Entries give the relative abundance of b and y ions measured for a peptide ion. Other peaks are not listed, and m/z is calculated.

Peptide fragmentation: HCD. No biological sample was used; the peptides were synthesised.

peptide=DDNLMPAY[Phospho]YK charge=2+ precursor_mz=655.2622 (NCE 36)
147.113=100 <y1>, 231.061=250 <b2>, 310.176=100 <y2>, 345.104=579 <b3>, 361.151=10 <y5²⁺>, 458.188=150 <b4>
553.206=290 <y3>, 624.243=160 <y4>, 721.296=999 <y5>, 852.336=200 <y6>, 965.420=30 <y7>

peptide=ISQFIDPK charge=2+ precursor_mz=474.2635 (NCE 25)
147.113=30 <y1>, 201.123=210 <b2>, 244.166=999 <y2>, 329.182=60 <b3>, 359.193=100 <y3>, 374.205=50 <y6²⁺>
417.721=30 <y7²⁺>, 472.277=90 <y4>, 476.250=100 <b4>, 589.334=40 <b5>, 619.345=310 <y5>, 704.361=130 <b6>
747.404=370 <y6>, 834.436=659 <y7>

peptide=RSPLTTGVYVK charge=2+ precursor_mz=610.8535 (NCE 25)
147.113=589 <y1>, 244.140=60 <b2>, 246.181=400 <y2>, 357.201=50 <b7²⁺>, 406.735=300 <b8²⁺>, 409.245=250 <y3>
454.277=30 <b4>, 488.267=280 <b9²⁺>, 489.287=20 <y9²⁺>, 508.313=30 <y4>, 537.801=70 <b10²⁺>, 555.325=50 <b5>
565.334=20 <y5>, 656.373=60 <b6>, 666.382=50 <y6>, 713.394=180 <b7>, 767.430=30 <y7>, 812.462=719 <b8>
975.526=999 <b9>, 977.567=90 <y9>, 1064.599=100 <y10>, 1074.594=749 <b10>

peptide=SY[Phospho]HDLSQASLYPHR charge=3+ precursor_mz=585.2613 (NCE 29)
175.119=190 <y1>, 205.119=180 <y3²⁺>, 286.651=170 <y4²⁺>, 312.178=30 <y2>, 331.069=30 <b2>, 386.709=90 <y6²⁺>
409.231=999 <y3>, 422.227=40 <y7²⁺>, 456.168=90 <b7²⁺>, 491.687=100 <b8²⁺>, 535.203=50 <b9²⁺>, 572.294=699 <y4>
583.155=80 <b4>, 685.378=350 <y5>, 696.239=200 <b5>, 772.410=529 <y6>, 783.271=100 <b6>, 843.447=300 <y7>
911.329=130 <b7>, 982.367=130 <b8>, 1069.399=50 <b9>, 1182.483=30 <b10>

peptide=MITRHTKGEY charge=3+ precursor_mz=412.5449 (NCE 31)
182.081=380 <y1>, 245.132=60 <b2>, 311.124=10 <y2>, 320.173=20 <b5²⁺>, 346.180=10 <b3>, 367.677=20 <y6²⁺>
368.145=20 <y3>, 434.745=40 <b7²⁺>, 445.728=50 <y7²⁺>, 463.255=120 <b8²⁺>, 496.251=999 <y8²⁺>, 502.281=30 <b4>
527.777=120 <b9²⁺>, 552.793=869 <y9²⁺>, 597.288=50 <y5>, 639.340=30 <b5>, 734.347=40 <y6>, 740.387=20 <b6>
890.448=20 <y7>, 991.496=20 <y8>